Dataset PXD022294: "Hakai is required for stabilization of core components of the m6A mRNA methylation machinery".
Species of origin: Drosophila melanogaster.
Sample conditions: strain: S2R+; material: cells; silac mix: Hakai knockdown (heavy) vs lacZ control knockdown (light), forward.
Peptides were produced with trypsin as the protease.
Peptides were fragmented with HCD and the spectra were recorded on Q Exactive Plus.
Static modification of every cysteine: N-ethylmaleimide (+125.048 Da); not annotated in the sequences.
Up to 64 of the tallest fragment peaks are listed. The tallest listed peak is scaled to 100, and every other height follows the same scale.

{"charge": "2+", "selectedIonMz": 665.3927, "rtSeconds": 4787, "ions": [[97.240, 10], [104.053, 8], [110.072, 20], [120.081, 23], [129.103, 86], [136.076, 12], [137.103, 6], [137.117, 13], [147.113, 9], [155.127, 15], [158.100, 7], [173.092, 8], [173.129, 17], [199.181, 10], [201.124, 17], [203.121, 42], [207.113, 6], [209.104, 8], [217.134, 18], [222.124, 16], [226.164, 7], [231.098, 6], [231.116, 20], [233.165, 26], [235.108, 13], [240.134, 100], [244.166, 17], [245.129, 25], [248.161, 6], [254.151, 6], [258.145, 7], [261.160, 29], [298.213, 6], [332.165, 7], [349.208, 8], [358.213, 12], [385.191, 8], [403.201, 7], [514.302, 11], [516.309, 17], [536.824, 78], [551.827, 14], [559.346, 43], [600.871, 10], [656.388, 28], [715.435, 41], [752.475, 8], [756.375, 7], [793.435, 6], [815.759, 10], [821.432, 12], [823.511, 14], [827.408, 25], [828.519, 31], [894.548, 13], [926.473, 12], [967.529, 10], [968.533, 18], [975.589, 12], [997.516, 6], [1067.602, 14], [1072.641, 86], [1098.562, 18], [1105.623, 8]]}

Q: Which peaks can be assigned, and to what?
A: 240.134 b2-H2O, 1072.641 y10, 129.103 y1-H2O, 536.824 y10^2, 559.346 y5, 715.435 y7, 828.519 y8, 656.388 precursor-H2O^2, 120.081 imm. F, 358.213 internal-PFL, 975.589 y9, 514.302 internal-PFLGV, 600.871 y11^2, 147.113 y1, 349.208 y3, 258.145 b2, 254.151 internal-GVP, 248.161 y2

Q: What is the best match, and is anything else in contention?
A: EKPFLGVPITTK (99%)

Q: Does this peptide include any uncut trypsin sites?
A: None were missed.

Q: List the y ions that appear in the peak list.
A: y1, y2, y3, y5, y7, y8, y9, y10 and y11.

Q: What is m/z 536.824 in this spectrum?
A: m/z 536.824: y10^2, the last 10 residues (PFLGVPITTK), charge 2+.

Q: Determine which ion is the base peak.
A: The ion observed at m/z 240.134 is b2-H2O. It represents the first 2 residues (EK), charge 1+ after loss of water.